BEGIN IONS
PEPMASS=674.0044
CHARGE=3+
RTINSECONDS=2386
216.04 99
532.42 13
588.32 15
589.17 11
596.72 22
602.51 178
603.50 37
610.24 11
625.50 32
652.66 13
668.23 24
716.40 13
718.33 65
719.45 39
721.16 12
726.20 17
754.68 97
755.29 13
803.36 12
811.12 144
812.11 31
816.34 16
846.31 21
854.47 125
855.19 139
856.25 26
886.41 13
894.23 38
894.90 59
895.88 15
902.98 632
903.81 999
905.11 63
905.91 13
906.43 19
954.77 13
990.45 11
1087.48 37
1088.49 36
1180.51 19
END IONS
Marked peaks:
216.04,b2
602.51,y16+++
668.23,precursor-H2O+++
718.33,y6
719.45,y6 iso1
754.68,y13++
811.12,y14++
854.47,y15++
894.90,b16++
902.98,y16++
1180.51,y10
Top hit: SKPSLGNRPSYDWSNVGR, secure
PTMs: none; Molecular formula: C87H134N28O28; Calculated mass: 2018.9922 Da; Bond coverage: 7 of 17; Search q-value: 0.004; Order not fixed by the main ion series: S1-K2, G6-R8, P9-D12, W13-V16, G17-R18

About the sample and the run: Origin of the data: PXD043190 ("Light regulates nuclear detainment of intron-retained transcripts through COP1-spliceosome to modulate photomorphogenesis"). Species: Arabidopsis thaliana. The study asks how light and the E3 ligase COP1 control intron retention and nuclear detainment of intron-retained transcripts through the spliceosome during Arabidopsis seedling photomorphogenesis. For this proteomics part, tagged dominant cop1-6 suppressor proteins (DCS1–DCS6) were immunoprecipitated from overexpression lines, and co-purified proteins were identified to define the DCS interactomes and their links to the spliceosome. Experimental condition: genotype: DCS5 overexpression (YFP tag); treatment: immunoprecipitation bait DCS5 (YFP tag). Enzyme: trypsin. The spectra come from Orbitrap Fusion, and fragmentation was by HCD. Fragments were measured at unit resolution, so match them within 0.5 m/z.